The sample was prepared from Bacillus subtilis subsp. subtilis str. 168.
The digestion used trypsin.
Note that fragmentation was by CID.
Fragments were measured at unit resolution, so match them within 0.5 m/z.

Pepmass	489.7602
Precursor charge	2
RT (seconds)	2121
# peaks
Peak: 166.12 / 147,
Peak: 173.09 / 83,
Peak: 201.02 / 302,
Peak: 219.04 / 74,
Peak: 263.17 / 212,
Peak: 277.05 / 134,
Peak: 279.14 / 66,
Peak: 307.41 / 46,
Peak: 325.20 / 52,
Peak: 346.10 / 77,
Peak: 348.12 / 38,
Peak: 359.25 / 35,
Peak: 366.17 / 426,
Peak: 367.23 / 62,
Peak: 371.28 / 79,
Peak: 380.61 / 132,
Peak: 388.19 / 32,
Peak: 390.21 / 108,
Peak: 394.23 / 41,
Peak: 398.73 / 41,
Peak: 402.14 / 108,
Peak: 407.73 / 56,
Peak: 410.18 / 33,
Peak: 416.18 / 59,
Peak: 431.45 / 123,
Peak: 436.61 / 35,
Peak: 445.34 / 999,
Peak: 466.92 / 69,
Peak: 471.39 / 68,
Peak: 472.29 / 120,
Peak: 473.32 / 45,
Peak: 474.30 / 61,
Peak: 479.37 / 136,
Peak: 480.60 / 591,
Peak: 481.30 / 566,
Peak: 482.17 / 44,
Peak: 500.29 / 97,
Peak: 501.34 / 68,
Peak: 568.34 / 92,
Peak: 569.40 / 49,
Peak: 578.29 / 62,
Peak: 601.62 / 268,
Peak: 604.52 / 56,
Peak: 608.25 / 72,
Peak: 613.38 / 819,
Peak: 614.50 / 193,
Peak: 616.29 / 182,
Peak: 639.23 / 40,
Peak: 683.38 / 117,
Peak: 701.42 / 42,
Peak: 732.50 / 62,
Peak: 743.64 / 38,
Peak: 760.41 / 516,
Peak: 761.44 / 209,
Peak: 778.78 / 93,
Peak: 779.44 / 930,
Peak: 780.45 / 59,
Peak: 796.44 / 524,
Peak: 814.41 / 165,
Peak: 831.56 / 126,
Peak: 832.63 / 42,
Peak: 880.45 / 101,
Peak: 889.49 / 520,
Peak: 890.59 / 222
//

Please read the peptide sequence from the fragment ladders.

The precursor ion (m/z 489.7602, charge 2+) has a neutral mass of 977.506 Da.

y series, reading in from the C-terminus, initial value water plus a proton (19.018):
y2 219.04: +200.02 = a gap consistent with A + E, or L/I + S, or T + V
y3 366.17: +147.13 = F
y4 479.37: +113.20 = L/I
y5 608.25: +128.88 = E
Beyond the last y ion, up to the whole peptide (MH+): 370.26 = a gap that this step does not resolve

The b ions, taken from the N-terminus, build up from a proton (1.007):
b? 371.28: +370.27 = a gap that this step does not resolve
b? 500.29: +129.01 = E
b? 613.38: +113.09 = L/I
b? 760.41: +147.03 = F
b? 889.49: +129.08 = E
How far from the last b ion to MH+ minus water? 71.01 = A

From these steps alone: [gap 370.27]ELFEA. Mass does not tell L from I, so L stands for either.

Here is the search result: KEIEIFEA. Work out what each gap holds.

370.27: KEI, 370.222 by calculation
Total: 977.507 Da calculated, 977.506 Da from the precursor.

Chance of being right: 0.98
Fragment ions: y2+ = 219.04, y3-H2O+ = 348.12, y3+ = 366.17, y3+ 13C = 367.23, b3+ = 371.28, b7++ = 445.34, a4+ = 472.29, y4+ = 479.37, precursor-H2O++ = 480.60, b4+ = 500.29, y5+ = 608.25, b5+ = 613.38, b5+ 13C = 614.50, b6+ = 760.41, b6+ 13C = 761.44, b7+ = 889.49, b7+ 13C = 890.59